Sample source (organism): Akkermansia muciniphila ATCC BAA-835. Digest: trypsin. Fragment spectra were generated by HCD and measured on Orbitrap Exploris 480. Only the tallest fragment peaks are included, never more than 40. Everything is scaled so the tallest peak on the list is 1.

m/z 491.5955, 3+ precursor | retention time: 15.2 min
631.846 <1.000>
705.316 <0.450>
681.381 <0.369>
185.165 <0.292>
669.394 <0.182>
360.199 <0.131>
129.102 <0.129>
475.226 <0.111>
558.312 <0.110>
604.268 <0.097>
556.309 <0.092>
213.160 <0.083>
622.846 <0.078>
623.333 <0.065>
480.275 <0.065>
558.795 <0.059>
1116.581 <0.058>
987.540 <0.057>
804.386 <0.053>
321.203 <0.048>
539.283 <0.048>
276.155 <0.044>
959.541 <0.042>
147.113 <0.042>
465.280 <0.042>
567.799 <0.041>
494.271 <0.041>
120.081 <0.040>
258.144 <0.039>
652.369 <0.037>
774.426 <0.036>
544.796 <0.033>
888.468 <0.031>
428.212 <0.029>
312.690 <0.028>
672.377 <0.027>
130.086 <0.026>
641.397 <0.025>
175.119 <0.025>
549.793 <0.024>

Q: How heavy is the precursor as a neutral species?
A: The neutral mass is 1471.765 Da, from (m/z − 1.00728) × 3.

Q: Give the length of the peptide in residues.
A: Its length is 13 residues.

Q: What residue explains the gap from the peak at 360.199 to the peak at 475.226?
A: The separation is 115.027, consistent with aspartate (D) at residue mass 115.027.

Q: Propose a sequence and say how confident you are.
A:
1. LKAENIVTEDGQR	99%

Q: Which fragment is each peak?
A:
y1 175.12
y3 360.20
int AENI 428.21
y4 475.23
b5-NH3 539.28
b5 556.31
y5 604.27
a6 641.40
b6-NH3 652.37
b6 669.39
y6 705.32
y7 804.39

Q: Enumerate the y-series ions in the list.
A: y1, y3, y4, y5, y6 and y7.

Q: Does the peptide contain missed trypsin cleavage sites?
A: The missed-cleavage count is 1, with no cut after K2.

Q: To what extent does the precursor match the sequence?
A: The m/z calculates to 491.5950, so the error is +1.1 ppm.